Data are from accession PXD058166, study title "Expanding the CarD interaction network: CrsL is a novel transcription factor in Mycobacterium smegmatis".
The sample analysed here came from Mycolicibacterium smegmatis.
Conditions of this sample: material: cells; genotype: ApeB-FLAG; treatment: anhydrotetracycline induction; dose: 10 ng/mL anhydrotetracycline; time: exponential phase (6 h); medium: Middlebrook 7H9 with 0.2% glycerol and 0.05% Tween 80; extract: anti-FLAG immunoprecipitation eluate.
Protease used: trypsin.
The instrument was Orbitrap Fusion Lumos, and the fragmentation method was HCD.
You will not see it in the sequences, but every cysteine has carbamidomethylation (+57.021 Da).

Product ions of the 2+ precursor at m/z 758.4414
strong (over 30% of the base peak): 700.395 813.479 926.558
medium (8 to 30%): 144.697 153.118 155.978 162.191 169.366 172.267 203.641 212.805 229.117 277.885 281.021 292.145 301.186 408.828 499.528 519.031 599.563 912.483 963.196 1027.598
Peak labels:
229.117: b2
301.186: y3
700.395: y8
813.479: y9
926.558: y10
Assignment: DLFLTLLGVSGVGPK
Reliability: 0.90
PTMs: none; Elemental formula: C71H118N16O20; Calculated monoisotopic mass: 1514.8708 Da; Precursor error: -1.7 ppm; Cleavages seen: 5 of 14; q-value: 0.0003; Source protein: Holliday junction branch migration complex subunit RuvA (ruvA, A0QWH5); Position in protein: 69-83; Protein's organism: Mycolicibacterium smegmatis; Precursor neutral mass: 1514.868 Da; Residues whose order the peaks leave open: D1-L2, F3-T5, G8-V12, G13-K15